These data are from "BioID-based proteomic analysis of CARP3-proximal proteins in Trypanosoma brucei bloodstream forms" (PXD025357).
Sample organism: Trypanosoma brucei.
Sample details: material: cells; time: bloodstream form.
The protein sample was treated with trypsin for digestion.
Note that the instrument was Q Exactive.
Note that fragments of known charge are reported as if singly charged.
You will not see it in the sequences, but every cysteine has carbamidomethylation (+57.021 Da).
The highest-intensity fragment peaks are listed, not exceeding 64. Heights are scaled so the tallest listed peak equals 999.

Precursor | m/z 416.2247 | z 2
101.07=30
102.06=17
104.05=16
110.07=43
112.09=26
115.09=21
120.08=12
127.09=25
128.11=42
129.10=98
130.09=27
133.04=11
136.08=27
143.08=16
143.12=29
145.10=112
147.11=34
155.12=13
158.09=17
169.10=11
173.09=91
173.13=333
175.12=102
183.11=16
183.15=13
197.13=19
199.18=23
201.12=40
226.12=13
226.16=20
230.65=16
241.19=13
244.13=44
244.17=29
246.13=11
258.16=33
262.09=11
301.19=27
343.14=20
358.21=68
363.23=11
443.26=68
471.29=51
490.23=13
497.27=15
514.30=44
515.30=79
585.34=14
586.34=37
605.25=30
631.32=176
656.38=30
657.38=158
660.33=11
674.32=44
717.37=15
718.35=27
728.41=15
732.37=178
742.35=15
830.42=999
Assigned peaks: 147.11 y1 +K | 244.17 y2 +P | 301.19 y3 +G | 358.21 y4 +G | 471.29 y5 +I | 631.32 y6 +C | 732.37 y7 +T | 201.12 b2 +VT | 129.10 y1-H2O | 130.09 y1-NH3 | 226.16 y2-H2O | 183.11 b2-H2O | 343.14 b3-H2O | 133.04 immonium C(cam)
What it could be:
#1 VTCIGGPK | near certain, 99%
PTMs: only the fixed ones; Formula: C35H62N10O11S; Theoretical neutral mass: 830.4320 Da; Intensity explained: 22%; Backbone bonds with an ion: 7 of 7; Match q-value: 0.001; From protein: H(+)-transporting two-sector ATPase (Tb04.5E12.370, Q580D6); Position in protein: 387-394; Taxon: Trypanosoma brucei